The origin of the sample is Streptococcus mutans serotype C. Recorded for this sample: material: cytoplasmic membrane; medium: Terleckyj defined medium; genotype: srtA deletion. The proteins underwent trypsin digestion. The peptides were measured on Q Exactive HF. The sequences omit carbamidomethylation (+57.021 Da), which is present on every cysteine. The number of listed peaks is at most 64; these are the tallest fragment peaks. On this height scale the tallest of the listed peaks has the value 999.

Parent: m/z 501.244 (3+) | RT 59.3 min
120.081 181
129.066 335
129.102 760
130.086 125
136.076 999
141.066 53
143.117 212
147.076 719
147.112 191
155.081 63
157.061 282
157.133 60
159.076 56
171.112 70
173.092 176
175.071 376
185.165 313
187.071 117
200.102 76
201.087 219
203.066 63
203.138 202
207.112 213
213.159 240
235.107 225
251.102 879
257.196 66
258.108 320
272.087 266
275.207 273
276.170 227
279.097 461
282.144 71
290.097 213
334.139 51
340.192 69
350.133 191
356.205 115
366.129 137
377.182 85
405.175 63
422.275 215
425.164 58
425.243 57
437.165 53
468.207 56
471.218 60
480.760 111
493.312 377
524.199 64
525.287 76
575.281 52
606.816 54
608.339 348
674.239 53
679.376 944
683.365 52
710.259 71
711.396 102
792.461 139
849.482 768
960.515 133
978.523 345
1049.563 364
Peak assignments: y1 147.112, y2 275.207, y3 422.275, y4 493.312, y5 608.339, y6 679.376, y6++ 340.192, y7 792.461, y8 849.482, y8++ 425.243, y9 978.523, y10 1049.563, y10++ 525.287, y11++ 606.816, b2 175.071, b3 290.097, b5 524.199, b7 710.259, y1-H2O 129.102, y1-NH3 130.086, y2-H2O 257.196, y9-H2O 960.515, y9-H2O++ 480.760, b2-H2O 157.061, b3-H2O 272.087, a2 147.076, int. GI-CO 143.117, int. Q[Deamidated]G-CO 159.076, int. GI 171.112, int. AQ[Deamidated]-CO 173.092, int. Q[Deamidated]G 187.071, int. AQ[Deamidated] 201.087, int. SD 203.066, int. YA-CO 207.112, int. YA 235.107, int. DY-CO 251.102, int. AQ[Deamidated]G 258.108, int. FK 276.170, int. DY 279.097, int. DAF 334.139, int. DYA 350.133, int. SDY 366.129, int. ADAF 405.175, int. SDYA 437.165, imm. F 120.081, imm. Y 136.076
Candidate sequences: {"SSDYAQ[Deamidated]GIADAFKK": "very high, 99%"}
Molecular formula: C66H100N16O24
Calculated monoisotopic mass: 1500.7096 Da
Explained intensity: 86%
Cleavages seen: 12 of 13
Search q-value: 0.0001
Protein match: ABC transporter substrate-binding protein (IGS65_000420, A0AAX1K2I9)
Protein positions: 189-202
Taxon: Streptococcus mutans
Measured neutral mass: 1500.710 Da